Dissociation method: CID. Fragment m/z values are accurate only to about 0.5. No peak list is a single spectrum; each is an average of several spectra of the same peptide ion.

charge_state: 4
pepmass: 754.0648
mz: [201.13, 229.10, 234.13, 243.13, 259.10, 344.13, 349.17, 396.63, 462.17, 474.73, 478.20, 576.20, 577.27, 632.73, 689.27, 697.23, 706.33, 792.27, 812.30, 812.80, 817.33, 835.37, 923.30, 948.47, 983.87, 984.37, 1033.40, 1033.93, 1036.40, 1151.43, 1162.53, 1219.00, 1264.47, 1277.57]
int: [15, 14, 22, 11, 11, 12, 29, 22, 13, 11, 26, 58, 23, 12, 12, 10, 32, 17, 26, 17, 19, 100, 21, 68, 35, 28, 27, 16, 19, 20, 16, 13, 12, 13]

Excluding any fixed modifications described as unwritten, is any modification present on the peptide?
No, nothing to report.

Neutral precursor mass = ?
From (m/z − 1.00728) × 4 we get 3012.230 Da.

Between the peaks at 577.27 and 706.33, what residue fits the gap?
The difference is 129.06, which corresponds to glutamate (E), residue mass 129.04.

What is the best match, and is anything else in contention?
  HDGHDDDMIDIEDDLDDVIEEVEDSK, very strong, 99%

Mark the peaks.
835.37 (y7) | 948.47 (y8) | 576.20 (b10++) | 983.87 (b17++) | 706.33 (y6) | 349.17 (y3) | 1033.40 (b18++) | 478.20 (y4) | 812.30 (b14++) | 577.27 (y5) | 234.13 (y2) | 396.63 (b7++) | 923.30 (b8) | 1151.43 (b10) | 1036.40 (b9) | 817.33 (y7-H2O) | 792.27 (b7) | 1162.53 (y10) | 462.17 (b8++) | 1219.00 (b21++) | 1277.57 (y11) | 689.27 (y6-NH3 or b18+++) | 632.73 (b11++) | 1264.47 (b11) | 474.73 (y8++) | 697.23 (b12++)

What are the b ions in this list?
b7, b8, b9, b10, b11, b12, b14, b17, b18 and b21.

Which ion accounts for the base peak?
Identity of m/z 835.37: y7 - the last 7 residues (EEVEDSK), charge 1+.